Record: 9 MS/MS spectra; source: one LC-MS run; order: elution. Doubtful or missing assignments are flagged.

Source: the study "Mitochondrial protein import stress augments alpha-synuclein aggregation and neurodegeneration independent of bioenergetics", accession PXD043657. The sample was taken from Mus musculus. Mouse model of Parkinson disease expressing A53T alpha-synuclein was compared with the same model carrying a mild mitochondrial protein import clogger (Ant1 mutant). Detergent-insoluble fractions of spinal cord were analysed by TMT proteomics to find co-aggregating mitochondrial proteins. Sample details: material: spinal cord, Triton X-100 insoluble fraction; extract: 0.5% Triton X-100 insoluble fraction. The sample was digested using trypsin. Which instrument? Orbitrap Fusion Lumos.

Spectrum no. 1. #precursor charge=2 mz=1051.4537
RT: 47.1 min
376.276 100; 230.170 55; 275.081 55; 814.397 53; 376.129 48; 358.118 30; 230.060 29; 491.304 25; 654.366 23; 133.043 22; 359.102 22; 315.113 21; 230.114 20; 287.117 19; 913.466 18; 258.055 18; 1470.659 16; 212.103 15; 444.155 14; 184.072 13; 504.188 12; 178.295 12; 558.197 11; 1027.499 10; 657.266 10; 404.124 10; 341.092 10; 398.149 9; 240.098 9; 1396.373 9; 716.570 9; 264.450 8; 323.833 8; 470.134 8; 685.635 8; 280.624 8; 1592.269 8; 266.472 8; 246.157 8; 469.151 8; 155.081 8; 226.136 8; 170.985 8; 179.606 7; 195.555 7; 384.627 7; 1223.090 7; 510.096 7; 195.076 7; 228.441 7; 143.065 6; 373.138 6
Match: C[+57.0215]NTQQPGC[+57.0215]ENVC[+57.0215]YDK[+229.1629]
Reliability: firm
Monoisotopic mass: 2100.8866 Da | Explained intensity: 69% | Bonds covered: 9 of 14 | From protein: Gap junction alpha-1 protein (Gja1, P23242) | Location: 54-68 | Organism: Mus musculus
Assigned peaks: y1 376.276, intact tag 230.170, b2 275.081, y4 814.397, b3 376.129, b3-H2O 358.118, y2 491.304, y3 654.366, a1 133.043, b3-NH3 359.102, int. PGC[+57.0215] 315.113, int. TQ 230.114, y5 913.466, b2-NH3 258.055, y10 1470.659, int. TQ-H2O 212.103, int. PGC[+57.0215]E 444.155, b4 504.188, int. PGC[+57.0215]EN 558.197, int. PGC[+57.0215]ENV 657.266, int. C[+57.0215]EN 404.124, int. PG 155.081

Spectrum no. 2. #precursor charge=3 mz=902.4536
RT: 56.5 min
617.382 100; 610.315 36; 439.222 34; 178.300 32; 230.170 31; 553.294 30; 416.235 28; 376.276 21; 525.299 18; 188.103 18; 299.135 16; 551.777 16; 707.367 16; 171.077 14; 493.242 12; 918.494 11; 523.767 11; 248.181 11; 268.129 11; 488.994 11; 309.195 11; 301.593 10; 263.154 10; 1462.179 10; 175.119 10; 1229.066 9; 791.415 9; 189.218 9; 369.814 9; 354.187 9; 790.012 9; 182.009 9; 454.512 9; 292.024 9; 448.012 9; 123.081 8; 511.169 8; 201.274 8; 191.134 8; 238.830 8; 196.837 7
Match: [+229.1629]-GEHGPP[+15.9949]GPAGFP[+15.9949]GAP[+15.9949]GQNGEP[+15.9949]GAK[+229.1629]
Reliability: tentative
Assigned peaks: y4 617.382, b4 610.315, b7 2+ 439.222, intact tag 230.170, b3 553.294, b2 416.235, y1 376.276, a3 525.299, int. P[+15.9949]GQ 299.135, b10 2+ 551.777, b5 707.367, int. P[+15.9949]G 171.077, int. PP[+15.9949]GPAG 493.242, int. GPP[+15.9949] 268.129, y4 2+ 309.195, b5 2+ 354.187

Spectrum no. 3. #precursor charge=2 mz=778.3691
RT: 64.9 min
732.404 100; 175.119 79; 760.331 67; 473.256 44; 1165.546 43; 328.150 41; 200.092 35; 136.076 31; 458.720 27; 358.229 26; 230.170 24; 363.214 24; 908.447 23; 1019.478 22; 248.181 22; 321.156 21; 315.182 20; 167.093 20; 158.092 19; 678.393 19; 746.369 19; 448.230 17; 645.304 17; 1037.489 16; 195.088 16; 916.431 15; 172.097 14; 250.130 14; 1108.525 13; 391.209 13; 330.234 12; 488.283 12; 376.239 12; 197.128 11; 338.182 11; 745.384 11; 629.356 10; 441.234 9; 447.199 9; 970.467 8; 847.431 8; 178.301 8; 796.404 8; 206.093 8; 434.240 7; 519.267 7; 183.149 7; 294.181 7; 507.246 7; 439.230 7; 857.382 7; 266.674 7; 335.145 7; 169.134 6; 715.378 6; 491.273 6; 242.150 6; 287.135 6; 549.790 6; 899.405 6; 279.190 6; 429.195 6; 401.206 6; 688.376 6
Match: [+229.1629]-QN[+0.9840]GDDPLM[+15.9949]TYR
Reliability: firm
Monoisotopic mass: 1554.7187 Da | Explained intensity: 47% | Bonds covered: 9 of 10 | From protein: Prelamin-A/C (Lmna, P48678) | Location: 472-482 | Organism: Mus musculus
Assigned peaks: y6-CH4SO 732.404, y1 175.119, b5 760.331, b2 473.256, imm. Y 136.076, b1 358.229, intact tag 230.170, y9-CH4SO 1019.478, y2-NH3 321.156, y1-NH3 158.092, p-CH4SO 2+ 746.369, b4 645.304, a1 330.234, y2 338.182, b7 970.467, y7-CH4SO 847.431, y6 796.404, y3 439.230, b6 857.382

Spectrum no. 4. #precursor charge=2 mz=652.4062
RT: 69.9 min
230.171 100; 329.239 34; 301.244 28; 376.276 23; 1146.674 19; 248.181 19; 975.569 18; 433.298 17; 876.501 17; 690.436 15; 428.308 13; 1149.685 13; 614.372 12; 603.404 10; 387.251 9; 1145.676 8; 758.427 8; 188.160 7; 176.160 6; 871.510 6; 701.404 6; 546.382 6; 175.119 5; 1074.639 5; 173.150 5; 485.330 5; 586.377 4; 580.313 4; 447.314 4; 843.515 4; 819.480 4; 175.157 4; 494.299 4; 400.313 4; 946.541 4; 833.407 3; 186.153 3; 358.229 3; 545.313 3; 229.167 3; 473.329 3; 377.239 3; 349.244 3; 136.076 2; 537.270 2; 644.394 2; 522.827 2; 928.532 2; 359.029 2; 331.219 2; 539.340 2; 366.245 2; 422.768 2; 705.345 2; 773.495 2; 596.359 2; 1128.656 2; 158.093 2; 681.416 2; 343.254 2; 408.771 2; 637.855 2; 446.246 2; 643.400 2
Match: [+229.1629]-VVGESGLGK[+229.1629]
Reliability: firm
Monoisotopic mass: 1302.7913 Da | Explained intensity: 66% | Bonds covered: 8 of 8 | Termini: one end was not made by the enzyme
Assigned peaks: intact tag 230.171, b1 329.239, a1 301.244, y1 376.276, y8 975.569, y2 433.298, y7 876.501, y5 690.436, b2 428.308, b4 614.372, y4 603.404, b6 758.427, b7 871.510, b5 701.404, y3 546.382, b3 485.330, y4-NH3 586.377, a7 843.515, y6 819.480, a2 400.313, b8 928.532, b4-H2O 596.359, p-H2O 2+ 643.400

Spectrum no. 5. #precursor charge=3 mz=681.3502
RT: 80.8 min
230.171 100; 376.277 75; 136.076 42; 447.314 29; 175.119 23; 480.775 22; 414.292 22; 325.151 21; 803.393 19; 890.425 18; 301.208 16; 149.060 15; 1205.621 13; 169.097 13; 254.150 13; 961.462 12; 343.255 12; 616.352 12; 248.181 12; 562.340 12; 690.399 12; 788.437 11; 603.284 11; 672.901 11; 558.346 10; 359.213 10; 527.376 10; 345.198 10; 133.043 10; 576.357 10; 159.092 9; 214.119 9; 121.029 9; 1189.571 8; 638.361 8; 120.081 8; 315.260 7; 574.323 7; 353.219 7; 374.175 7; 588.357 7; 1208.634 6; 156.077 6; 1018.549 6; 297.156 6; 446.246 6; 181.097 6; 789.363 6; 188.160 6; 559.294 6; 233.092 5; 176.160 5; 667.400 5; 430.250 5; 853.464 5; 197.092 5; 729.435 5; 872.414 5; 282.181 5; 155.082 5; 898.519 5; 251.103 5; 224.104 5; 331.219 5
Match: [+229.1629]-ALC[+57.0215]NDSALDYNEAK[+229.1629]
Reliability: firm
Monoisotopic mass: 2041.0192 Da | Explained intensity: 49% | Bonds covered: 11 of 13 | Termini: one end was not made by the enzyme
Assigned peaks: intact tag 230.171, y1 376.277, imm. Y 136.076, y2 447.314, b2 414.292, b5 803.393, b6 890.425, b1 301.208, b7 961.462, y4 690.399, y3-H2O 558.346, imm. C(cam) 133.043, y3 576.357, b9 1189.571, b3 574.323, y5 853.464, b6-H2O 872.414

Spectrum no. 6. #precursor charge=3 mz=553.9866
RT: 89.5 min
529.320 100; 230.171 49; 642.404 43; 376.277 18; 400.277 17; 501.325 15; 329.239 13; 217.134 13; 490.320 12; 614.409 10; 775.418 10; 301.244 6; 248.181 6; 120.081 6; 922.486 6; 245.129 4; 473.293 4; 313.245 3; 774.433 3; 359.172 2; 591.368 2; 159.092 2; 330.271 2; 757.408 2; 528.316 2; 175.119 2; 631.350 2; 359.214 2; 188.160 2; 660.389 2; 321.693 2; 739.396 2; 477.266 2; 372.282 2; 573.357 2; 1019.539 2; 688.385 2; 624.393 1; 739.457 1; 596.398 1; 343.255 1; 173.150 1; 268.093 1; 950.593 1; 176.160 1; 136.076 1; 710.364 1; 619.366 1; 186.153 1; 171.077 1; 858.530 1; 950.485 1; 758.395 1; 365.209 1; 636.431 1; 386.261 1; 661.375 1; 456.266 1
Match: [+229.1629]-VAEIPFNS[-18.0106]TNK[+229.1629]
Reliability: fair
Next best: [+229.1629]-VAEIPFNST[-18.0106]NK[+229.1629] (speculative)
Assigned peaks for the leading candidate: b3 529.320, intact tag 230.171, b4 642.404, y1 376.277, b2 400.277, a3 501.325, b1 329.239, int. PF-CO 217.134, y2 490.320, a4 614.409, a1 301.244, imm. F 120.081, int. PF 245.129, y2-NH3 473.293, y5 774.433, int. PFN 359.172, y3 591.368, y5-NH3 757.408, y4 660.389, y4-H2O 2+ 321.693, a2 372.282, y3-H2O 573.357, b4-H2O 624.393, b5 739.457, int. S[-18.0106]T 171.077

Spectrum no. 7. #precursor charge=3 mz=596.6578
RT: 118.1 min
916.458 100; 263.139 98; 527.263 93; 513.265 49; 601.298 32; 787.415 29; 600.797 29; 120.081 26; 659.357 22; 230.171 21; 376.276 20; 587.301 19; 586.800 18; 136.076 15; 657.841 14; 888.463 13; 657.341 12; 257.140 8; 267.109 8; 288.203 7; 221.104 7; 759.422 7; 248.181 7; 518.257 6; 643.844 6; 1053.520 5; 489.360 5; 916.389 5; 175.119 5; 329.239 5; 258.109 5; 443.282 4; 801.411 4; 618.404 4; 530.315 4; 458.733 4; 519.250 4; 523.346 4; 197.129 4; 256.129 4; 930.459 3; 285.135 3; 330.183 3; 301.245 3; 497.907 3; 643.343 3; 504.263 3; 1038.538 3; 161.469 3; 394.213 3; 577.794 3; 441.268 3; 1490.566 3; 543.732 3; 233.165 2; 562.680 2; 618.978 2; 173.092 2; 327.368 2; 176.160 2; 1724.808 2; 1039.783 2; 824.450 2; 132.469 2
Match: [+229.1629]-VNSEQEHFLIVPF
Reliability: firm
Monoisotopic mass: 1786.9457 Da | Explained intensity: 69% | Bonds covered: 10 of 12 | From protein: Alpha-adducin (Add1, Q9QYC0) | Location: 173-185 | Organism: Mus musculus | Termini: one end was not made by the enzyme
Assigned peaks: b6 916.458, y2 263.139, b7 2+ 527.263, b8 2+ isotope 601.298, b5 787.415, b8 2+ 600.797, imm. F 120.081, b4 659.357, intact tag 230.171, b9 2+ isotope 657.841, a6 888.463, b9 2+ 657.341, int. HF-CO 257.140, int. EH 267.109, a5 759.422, b7-H2O 2+ 518.257, b7 1053.520, b1 329.239, int. EQ 258.109, b2 443.282, b3 530.315, int. VP 197.129, int. HF 285.135, a1 301.245

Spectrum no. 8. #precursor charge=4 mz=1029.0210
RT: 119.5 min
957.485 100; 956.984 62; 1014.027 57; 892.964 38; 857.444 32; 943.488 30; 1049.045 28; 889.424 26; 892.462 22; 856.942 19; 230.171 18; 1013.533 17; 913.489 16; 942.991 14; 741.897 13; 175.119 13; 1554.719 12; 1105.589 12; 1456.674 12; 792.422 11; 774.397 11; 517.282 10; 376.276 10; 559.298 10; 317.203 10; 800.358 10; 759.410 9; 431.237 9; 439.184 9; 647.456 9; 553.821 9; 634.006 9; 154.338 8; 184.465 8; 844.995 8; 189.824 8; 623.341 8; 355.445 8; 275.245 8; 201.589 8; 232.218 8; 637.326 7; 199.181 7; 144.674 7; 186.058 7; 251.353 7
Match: [+229.1629]-SEAWADNRLPLTEAELALIATPPEDSDM[+15.9949]ASLQQQR isolated at M+1
Reliability: fair
Next best: [+229.1629]-SEAWADNRLPLTEAELALIATPP[+15.9949]EDSDMASLQQQR isolated at M+1 (speculative); [+229.1629]-SEAWADNRLPLTEAELALIATP[+15.9949]PEDSDMASLQQQR isolated at M+1 (speculative)
From protein: Perilipin-3 (Plin3, Q9DBG5) | Location: 200-234 | Organism: Mus musculus
Assigned peaks for the leading candidate: b15 2+ isotope 957.485, b15 2+ 956.984, b16 2+ isotope 1014.027, b14 2+ isotope 892.964, b13 2+ isotope 857.444, b17 2+ 1049.045, b6 889.424, b14 2+ 892.462, b13 2+ 856.942, intact tag 230.171, b16 2+ 1013.533, y8-CH4SO 913.489, b11 2+ 741.897, y1 175.119, b18 2+ 1105.589, y13-CH4SO 1456.674, b12 2+ 792.422, b5 774.397, b3 517.282, y4 559.298, b1 317.203, y14-H2O 2+ 800.358, y6 759.410, y3 431.237, int. PPED 439.184

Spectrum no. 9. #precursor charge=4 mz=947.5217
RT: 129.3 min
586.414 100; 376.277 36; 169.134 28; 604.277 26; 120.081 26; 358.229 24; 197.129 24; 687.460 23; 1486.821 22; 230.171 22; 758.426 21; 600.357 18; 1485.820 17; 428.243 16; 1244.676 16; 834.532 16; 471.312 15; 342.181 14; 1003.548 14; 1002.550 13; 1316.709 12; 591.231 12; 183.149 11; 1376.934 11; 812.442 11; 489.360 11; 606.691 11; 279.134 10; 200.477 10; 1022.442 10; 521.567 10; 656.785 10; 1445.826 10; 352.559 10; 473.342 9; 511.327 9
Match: [+229.1629]-QIETGPFLEAVAHLPPFFDC[+57.0215]LGSPVFTPIK[+229.1629] isolated at M+1
Reliability: good
Monoisotopic mass: 3785.0308 Da | Explained intensity: 74% | Bonds covered: 12 of 29 | From protein: Glycolipid transfer protein (Gltp, Q9JL62) | Location: 17-46 | Organism: Mus musculus
Assigned peaks: y3 586.414, y1 376.277, int. PV-CO 169.134, int. PPFFD 604.277, imm. F 120.081, b1 358.229, int. PV 197.129, y4 687.460, b12 isotope 1486.821, intact tag 230.171, b5 758.426, b3 600.357, b12 1485.820, b9 1244.676, y5 834.532, b2 471.312, int. PPF 342.181, b7 isotope 1003.548, b7 1002.550, y2 489.360